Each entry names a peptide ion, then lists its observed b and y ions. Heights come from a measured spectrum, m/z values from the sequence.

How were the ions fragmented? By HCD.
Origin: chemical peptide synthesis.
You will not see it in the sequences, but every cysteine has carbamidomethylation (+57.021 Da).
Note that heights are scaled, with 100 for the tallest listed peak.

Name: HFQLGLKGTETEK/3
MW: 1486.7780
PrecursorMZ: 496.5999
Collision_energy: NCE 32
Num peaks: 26
147.113 53 y1+
263.642 6 b4++
276.155 4 y2+
285.135 51 b2+
377.203 20 y3+
396.709 27 y7++
413.193 29 b3+
441.253 2 b8++
453.251 4 y8++
481.761 10 y9++
491.777 4 b9++
506.246 4 y4+
526.277 16 b4+
538.303 8 y10++
556.298 12 b10++
583.299 61 b5+
602.333 10 y11++
607.293 10 y5+
664.315 100 y6+
671.344 8 b12++
675.867 51 y12++
696.383 55 b6+
792.410 35 y7+
905.494 6 y8+
962.515 10 y9+
1075.599 10 y10+

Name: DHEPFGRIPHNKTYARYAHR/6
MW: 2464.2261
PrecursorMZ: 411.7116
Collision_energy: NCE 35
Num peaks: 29
156.593 5 y2++
175.119 86 y1+
253.093 100 b2+
273.643 2 y4++
312.178 12 y2+
312.831 2 y7+++
346.514 2 y8+++
351.693 5 y5++
382.136 48 b3+
383.215 12 y3+
387.212 50 y6++
396.197 5 b10+++
420.193 26 b7++
427.227 8 y10+++
468.744 53 y7++
472.913 12 y11+++
476.735 11 b8++
476.909 3 b12+++
479.188 8 b4+
505.264 9 y12+++
519.267 60 y8++
525.262 4 b9++
546.278 10 y4+
583.315 19 y9++
613.999 3 y15+++
640.336 20 y10++
663.022 2 y16+++
708.866 3 y11++
757.392 4 y12++

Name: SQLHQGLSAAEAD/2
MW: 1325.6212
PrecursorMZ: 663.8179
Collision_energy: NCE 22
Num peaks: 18
134.045 6 y1+
205.082 25 y2+
216.098 5 b2+
329.182 2 b3+
334.124 13 y3+
405.162 5 y4+
461.741 5 b9++
497.259 23 b10++
561.781 100 b11++
563.231 5 y6+
594.299 2 b5+
597.299 68 b12++
764.405 11 b7+
851.437 4 b8+
922.474 17 b9+
993.511 26 b10+
998.454 4 y10+
1122.554 26 b11+

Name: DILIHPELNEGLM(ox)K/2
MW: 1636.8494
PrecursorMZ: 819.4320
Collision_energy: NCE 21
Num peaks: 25
147.113 3 y1+
229.118 6 b2+
294.148 7 y2+
342.202 39 b3+
455.286 20 b4+
464.254 7 y4+
523.763 2 y9++
592.292 39 y10++
592.345 47 b5+
648.834 22 y11++
672.862 2 b12++
705.376 21 y12++
707.339 2 y6+
746.379 3 b13++
761.919 21 y13++
931.525 3 b8+
949.466 3 y8+
1045.568 2 b9+
1046.519 100 y9+
1174.610 6 b10+
1183.578 41 y10+
1231.632 3 b11+
1344.716 7 b12+
1409.746 2 y12+
1491.751 4 b13+

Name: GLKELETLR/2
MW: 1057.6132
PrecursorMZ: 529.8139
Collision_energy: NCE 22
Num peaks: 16
171.113 5 b2+
175.119 7 y1+
288.203 2 y2+
299.208 11 b3+
389.251 13 y3+
428.250 16 b4+
444.761 100 y7++
501.303 8 y8++
518.293 20 y4+
541.334 12 b5+
631.377 31 y5+
670.377 7 b6+
760.420 60 y6+
771.425 1 b7+
884.509 3 b8+
888.515 13 y7+